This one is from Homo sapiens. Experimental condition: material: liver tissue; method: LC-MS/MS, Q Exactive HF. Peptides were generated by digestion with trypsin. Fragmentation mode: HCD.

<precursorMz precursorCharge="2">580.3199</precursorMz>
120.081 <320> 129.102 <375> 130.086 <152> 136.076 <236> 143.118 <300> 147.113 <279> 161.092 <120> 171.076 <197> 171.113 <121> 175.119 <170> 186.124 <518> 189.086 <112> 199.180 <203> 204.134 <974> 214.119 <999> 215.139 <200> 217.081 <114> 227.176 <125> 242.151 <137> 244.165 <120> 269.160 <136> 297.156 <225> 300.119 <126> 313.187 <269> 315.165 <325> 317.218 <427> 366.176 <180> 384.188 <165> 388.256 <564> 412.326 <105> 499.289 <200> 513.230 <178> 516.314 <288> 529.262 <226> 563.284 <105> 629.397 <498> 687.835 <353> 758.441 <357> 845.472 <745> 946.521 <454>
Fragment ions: 129.102 y1-H2O+, 130.086 y1-NH3+, 143.118 internal-LG-CO, 147.113 y1+, 161.092 internal-TS-CO, 171.076 internal-TS-H2O, 171.113 internal-LG, 186.124 a2+, 189.086 internal-TS, 204.134 y2+, 214.119 b2+, 215.139 internal-LT, 217.081 internal-SE, 242.151 internal-LQ, 297.156 b3-H2O+, 313.187 internal-LQA, 315.165 b3+, 317.218 y3+, 384.188 b4-H2O+, 388.256 y4+, 499.289 y5-NH3+, 513.230 b5-H2O+, 516.314 y5+, 629.397 y6+, 758.441 y7+, 845.472 y8+, 946.521 y9+
Putative peptide: (+43.01)-GLTSELQALGK
Probability: 0.99
PTMs: carbamylation on the N-terminus | Calculated mass: 1158.6245 Da | Bonds covered: 9 of 10 | Residues the ladder does not order: G1-L2